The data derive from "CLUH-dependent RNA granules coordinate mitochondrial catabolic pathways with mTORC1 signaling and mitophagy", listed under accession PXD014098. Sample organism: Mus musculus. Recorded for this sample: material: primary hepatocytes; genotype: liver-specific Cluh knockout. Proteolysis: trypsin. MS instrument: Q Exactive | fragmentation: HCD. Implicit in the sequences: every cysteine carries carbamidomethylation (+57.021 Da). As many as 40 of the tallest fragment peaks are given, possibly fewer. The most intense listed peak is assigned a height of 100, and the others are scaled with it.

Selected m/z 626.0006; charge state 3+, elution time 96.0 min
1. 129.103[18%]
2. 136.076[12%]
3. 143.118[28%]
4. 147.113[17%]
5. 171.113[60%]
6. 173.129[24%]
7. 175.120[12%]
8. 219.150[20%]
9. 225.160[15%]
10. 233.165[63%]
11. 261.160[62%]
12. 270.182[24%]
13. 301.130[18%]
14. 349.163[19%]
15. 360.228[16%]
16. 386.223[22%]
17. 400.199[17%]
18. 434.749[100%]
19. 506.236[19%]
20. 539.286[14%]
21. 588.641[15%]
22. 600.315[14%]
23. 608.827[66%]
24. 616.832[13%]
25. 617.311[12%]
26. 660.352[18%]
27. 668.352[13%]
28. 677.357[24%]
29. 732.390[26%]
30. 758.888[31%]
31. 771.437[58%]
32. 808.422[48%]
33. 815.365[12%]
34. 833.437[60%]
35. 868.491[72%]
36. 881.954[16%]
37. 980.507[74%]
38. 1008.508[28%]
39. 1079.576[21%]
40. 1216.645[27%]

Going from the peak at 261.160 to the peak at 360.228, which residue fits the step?
It works out to 99.068, which fits valine (V) (residue mass 99.068).

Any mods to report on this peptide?
No.

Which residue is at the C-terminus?
The residue is arginine (R).

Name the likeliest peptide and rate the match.
LFVYHPNHPPASEVLR 99%

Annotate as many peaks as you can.
immonium Y (136.08); y(1) (175.12); a(2) (233.17); b(2) (261.16); int YH (301.13); int HPN (349.16); b(3) (360.23); y(7)²⁺ (386.22); int VYH (400.20); y(8)²⁺ (434.75); y(14)³⁺ (539.29); y(11)-NH3²⁺ (600.32); y(11)²⁺ (608.83); b(5) (660.35); y(12)-H2O²⁺ (668.35); y(12)²⁺ (677.36); y(13)²⁺ (758.89); y(7) (771.44); y(14)²⁺ (808.42); y(8) (868.49); y(15)²⁺ (881.95); b(8) (1008.51); y(11) (1216.65)
Probably mixed in: VAVFTANASEIK (2+, m/z 625.34): y(1) (147.11); b(2) (171.11); b(3) (270.18); y(7) (732.39); y(8) (833.44); y(9) (980.51); y(10) (1079.58)